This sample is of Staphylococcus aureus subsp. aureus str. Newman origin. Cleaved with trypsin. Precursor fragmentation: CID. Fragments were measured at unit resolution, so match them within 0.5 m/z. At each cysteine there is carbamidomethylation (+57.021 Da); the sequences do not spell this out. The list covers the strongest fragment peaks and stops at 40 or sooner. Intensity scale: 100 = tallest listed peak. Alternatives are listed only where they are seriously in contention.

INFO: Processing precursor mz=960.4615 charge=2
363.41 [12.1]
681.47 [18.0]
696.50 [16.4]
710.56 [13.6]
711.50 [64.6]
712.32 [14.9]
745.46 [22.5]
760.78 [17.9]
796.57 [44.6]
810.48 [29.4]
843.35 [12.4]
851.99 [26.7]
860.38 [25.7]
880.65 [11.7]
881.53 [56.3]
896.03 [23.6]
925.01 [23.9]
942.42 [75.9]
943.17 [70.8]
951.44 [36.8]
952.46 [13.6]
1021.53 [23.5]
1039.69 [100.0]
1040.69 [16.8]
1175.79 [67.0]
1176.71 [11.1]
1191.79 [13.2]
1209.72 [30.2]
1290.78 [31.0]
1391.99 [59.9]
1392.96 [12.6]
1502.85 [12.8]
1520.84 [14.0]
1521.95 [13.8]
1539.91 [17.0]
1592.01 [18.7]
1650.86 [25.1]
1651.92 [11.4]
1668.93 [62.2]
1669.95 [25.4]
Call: EAQAETDK[+8.0142]SAAVSNEEPK[+8.0142]
How sure: almost certain
PTMs: a heavy SILAC label on K8 and a heavy SILAC label on K18
Share of listed intensity explained: 73%
Cleavages seen: 11 of 17
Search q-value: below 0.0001
From protein: Uncharacterized protein (NWMN_1631, A0A0H3KH29)
Precursor neutral mass: 1918.908 Da
Residues whose order the peaks leave open: A2-Q3, S9-A11, S13-E15, P17-K18
Ions assigned:
363.41 [12.1] y3-H2O
681.47 [18.0] none
696.50 [16.4] y13(2+)
710.56 [13.6] none
711.50 [64.6] y6
712.32 [14.9] y6 13C
745.46 [22.5] b7
760.78 [17.9] none
796.57 [44.6] y15(2+)
810.48 [29.4] y7
843.35 [12.4] none
851.99 [26.7] none
860.38 [25.7] none
880.65 [11.7] none
881.53 [56.3] b8 or y8
896.03 [23.6] y17(2+)
925.01 [23.9] none
942.42 [75.9] none
943.17 [70.8] none
951.44 [36.8] parent-H2O(2+)
952.46 [13.6] none
1021.53 [23.5] b10-H2O
1039.69 [100.0] y10
1040.69 [16.8] y10 13C
1175.79 [67.0] y11
1176.71 [11.1] y11 13C
1191.79 [13.2] b12-H2O
1209.72 [30.2] b12
1290.78 [31.0] y12
1391.99 [59.9] y13
1392.96 [12.6] y13 13C
1502.85 [12.8] y14-H2O
1520.84 [14.0] y14
1521.95 [13.8] y14 13C
1539.91 [17.0] b15
1592.01 [18.7] y15
1650.86 [25.1] b16-H2O
1651.92 [11.4] none
1668.93 [62.2] b16
1669.95 [25.4] b16 13C